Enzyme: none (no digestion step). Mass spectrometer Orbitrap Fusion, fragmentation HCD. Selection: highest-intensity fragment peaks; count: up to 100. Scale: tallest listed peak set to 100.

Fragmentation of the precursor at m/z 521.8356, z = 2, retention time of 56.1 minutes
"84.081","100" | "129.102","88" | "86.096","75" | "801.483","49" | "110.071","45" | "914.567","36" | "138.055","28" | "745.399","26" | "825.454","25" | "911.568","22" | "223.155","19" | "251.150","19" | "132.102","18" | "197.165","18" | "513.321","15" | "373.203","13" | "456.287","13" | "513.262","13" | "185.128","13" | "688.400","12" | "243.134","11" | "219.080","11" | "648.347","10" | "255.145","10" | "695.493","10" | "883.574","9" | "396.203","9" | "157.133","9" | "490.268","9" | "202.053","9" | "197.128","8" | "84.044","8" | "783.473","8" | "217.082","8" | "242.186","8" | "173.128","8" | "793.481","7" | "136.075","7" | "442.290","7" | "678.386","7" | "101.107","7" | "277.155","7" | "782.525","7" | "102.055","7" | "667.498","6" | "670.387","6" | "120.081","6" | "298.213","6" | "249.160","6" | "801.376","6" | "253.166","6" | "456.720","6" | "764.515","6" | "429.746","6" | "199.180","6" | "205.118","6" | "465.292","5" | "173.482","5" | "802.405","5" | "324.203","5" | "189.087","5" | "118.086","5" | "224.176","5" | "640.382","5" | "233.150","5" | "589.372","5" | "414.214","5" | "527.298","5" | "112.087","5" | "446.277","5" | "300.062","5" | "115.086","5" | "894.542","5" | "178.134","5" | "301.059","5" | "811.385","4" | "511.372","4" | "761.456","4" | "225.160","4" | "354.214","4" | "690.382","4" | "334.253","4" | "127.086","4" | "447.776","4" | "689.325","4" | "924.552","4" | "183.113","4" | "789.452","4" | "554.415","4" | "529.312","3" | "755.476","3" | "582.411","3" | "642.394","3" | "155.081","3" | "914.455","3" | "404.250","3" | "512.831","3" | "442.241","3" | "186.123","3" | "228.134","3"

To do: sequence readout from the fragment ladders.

Precursor at m/z 521.8356 and 2+, hence neutral mass 1041.657 Da.

Starting from water plus a proton (19.018), the y series reads from the C-terminus:
y1 132.102: +113.084 = L/I
y ion 688.400: +556.298 = residues left unassigned
y ion 801.483: +113.083 = L/I
y ion 914.567: +113.084 = L/I
Gap between the last y ion and the whole peptide (MH+): 128.10 = K

b series | from N-terminus | start H+ (1.007):
b2 242.186: +241.179 = maybe K + L/I; order not shown
b4 511.372: +269.186 = maybe L/I + R; order not shown
b5 582.411: +71.039 = A
b6 695.493: +113.082 = L/I
b7 782.525: +87.032 = S
b8 911.568: +129.043 = E
From: last b ion; to: whole peptide (MH+ - H2O); difference: 113.09 = L/I

Between the cleavages of b 511.372 and y 688.400, by the precursor mass: 156.10 = R

Matched to KIIRALSEI, 1041.655 Da calc. The steps do not tell L from I, so the letters chosen there are not shown by the ladders.

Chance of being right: 99%
Labelled peaks: 84.044 immonium E-H2O, 84.081 immonium K-NH3, 86.096 immonium L/I, 101.107 a1, 102.055 immonium E, 112.087 immonium R-NH3, 132.102 y1, 224.176 b2-H2O, 225.160 b2-NH3, 242.186 b2, 243.134 y2-H2O, 447.776 b8-NH3^2+, 456.287 b8^2+, 511.372 b4, 512.831 precursor-H2O^2+, 513.321 precursor-NH3^2+, 554.415 a5, 582.411 b5, 667.498 a6, 670.387 y6-H2O, 688.400 y6, 695.493 b6, 764.515 b7-H2O, 782.525 b7, 783.473 y7-H2O, 801.483 y7, 883.574 a8, 894.542 b8-NH3, 911.568 b8, 914.567 y8
Looks chimeric with: KLLGYDVHV (2+, m/z 522.30): 118.086 y1, 255.145 y2, 354.214 y3, 689.325 y6, 690.382 b6, 789.452 b7, 802.405 y7